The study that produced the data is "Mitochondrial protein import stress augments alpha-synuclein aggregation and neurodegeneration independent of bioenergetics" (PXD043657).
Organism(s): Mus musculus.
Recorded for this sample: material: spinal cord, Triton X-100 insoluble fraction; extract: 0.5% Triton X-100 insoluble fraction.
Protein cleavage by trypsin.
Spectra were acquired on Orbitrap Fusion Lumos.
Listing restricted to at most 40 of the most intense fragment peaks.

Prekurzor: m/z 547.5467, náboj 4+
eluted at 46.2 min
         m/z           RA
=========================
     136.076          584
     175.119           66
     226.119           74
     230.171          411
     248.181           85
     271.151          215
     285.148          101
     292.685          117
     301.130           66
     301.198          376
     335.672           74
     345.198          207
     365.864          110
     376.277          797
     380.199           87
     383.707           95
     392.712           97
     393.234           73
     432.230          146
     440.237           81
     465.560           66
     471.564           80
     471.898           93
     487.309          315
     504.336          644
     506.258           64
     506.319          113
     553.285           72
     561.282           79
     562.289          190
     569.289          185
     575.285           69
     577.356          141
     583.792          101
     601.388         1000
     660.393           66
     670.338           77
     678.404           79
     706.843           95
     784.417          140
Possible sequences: {"(+229.16)-DSHTR(+0.98)TTHYGSLPQK(+229.16)": "90%"}
Formula: C89[13C]8H153N25[15N]2O30; Bond coverage: 8 of 14; Order not shown by the fragments: R5-H8, Y9-L12
Matched peaks: [(136.08, "immonium Y"), (226.12, "internal PQ"), (230.17, "tag ion"), (285.15, "b3^2+"), (292.69, "y3-NH3^2+"), (301.13, "internal HY"), (301.20, "y3^2+"), (335.67, "b4^2+"), (345.20, "b1"), (376.28, "y1"), (432.23, "b2"), (487.31, "y2-NH3"), (504.34, "y2"), (506.26, "b7-H2O^2+"), (569.29, "b3"), (575.29, "b8-NH3^2+"), (583.79, "b8^2+"), (601.39, "y3"), (670.34, "b4")]